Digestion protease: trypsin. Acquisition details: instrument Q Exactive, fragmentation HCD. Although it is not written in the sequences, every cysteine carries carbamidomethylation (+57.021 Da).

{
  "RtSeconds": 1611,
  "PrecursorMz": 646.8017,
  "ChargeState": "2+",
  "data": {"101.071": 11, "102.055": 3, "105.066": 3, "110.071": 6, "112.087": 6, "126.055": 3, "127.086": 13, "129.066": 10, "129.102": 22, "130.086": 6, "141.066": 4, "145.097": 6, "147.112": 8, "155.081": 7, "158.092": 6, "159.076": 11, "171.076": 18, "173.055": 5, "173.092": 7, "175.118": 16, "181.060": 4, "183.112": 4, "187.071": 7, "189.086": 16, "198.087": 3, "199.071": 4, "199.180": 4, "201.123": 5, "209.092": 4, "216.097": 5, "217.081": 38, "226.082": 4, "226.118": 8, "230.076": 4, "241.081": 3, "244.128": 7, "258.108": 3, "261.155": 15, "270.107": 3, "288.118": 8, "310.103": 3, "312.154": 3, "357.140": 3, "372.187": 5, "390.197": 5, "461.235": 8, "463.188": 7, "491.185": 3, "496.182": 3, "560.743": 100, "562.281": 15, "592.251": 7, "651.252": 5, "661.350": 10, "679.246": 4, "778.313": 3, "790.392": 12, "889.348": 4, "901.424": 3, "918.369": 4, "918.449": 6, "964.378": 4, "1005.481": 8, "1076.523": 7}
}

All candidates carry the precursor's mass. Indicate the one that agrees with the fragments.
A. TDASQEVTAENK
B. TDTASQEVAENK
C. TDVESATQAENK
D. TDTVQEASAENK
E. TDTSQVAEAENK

Result: A, TDASQEVTAENK.

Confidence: very high, 99%
Peaks accounted for:
101.07 → immonium Q
102.06 → immonium E
129.10 → y1-H2O
130.09 → y1-NH3
147.11 → y1
189.09 → a2
199.07 → b2-H2O
217.08 → b2
244.13 → y2-NH3
261.16 → y2
270.11 → b3-H2O
288.12 → b3
357.14 → b4-H2O
372.19 → y3-H2O
390.20 → y3
461.24 → y4
562.28 → y5
661.35 → y6
790.39 → y7
901.42 → y8-NH3
918.45 → y8
1005.48 → y9
1076.52 → y10